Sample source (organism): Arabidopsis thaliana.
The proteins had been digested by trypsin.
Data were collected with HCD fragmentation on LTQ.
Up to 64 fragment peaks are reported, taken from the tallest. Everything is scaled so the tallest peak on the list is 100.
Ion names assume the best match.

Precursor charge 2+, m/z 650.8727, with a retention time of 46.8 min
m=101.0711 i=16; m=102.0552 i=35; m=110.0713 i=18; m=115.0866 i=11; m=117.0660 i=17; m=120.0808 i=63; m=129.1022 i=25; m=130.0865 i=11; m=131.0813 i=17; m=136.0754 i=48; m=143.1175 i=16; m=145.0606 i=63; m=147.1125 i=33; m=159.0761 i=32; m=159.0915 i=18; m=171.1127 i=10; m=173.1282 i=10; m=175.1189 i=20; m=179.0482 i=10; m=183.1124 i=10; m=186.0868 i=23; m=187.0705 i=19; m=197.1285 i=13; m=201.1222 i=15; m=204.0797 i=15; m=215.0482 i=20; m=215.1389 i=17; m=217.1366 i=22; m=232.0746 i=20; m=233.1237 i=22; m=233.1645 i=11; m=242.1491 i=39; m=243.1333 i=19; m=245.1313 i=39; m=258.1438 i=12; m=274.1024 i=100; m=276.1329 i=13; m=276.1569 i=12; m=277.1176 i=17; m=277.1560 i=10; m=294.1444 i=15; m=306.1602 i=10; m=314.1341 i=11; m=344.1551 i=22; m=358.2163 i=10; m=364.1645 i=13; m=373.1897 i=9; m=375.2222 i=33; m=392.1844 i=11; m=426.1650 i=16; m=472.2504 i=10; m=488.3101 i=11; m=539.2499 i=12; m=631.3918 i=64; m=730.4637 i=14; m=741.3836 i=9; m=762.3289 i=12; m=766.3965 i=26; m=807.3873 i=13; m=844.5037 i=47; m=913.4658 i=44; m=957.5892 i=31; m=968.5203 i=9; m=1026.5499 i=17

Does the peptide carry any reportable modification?
Negative.

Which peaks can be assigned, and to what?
{"175.1189": "y1 +R", "631.3918": "y5", "730.4637": "y6 +V", "844.5037": "y7 +N", "957.5892": "y8 +I", "159.0761": "b2 +SA", "344.1551": "b4 +GQ", "131.0813": "a2", "101.0711": "immonium Q", "120.0808": "immonium F"}

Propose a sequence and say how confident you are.
SAGQINVPIVFR (high)

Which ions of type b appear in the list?
b2 and b4.

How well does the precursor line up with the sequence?
Referenced to the computed m/z of 650.8722, the error is +0.7 ppm.

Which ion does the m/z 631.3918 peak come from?
The identity of the m/z 631.3918 peak is y5: the last 5 residues (PIVFR), charge 1+.

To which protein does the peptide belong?
Pyruvate dehydrogenase E1 component subunit beta-1, mitochondrial (PDH2, Q38799), residues 137 to 148; number of other genes with the same peptide: 1.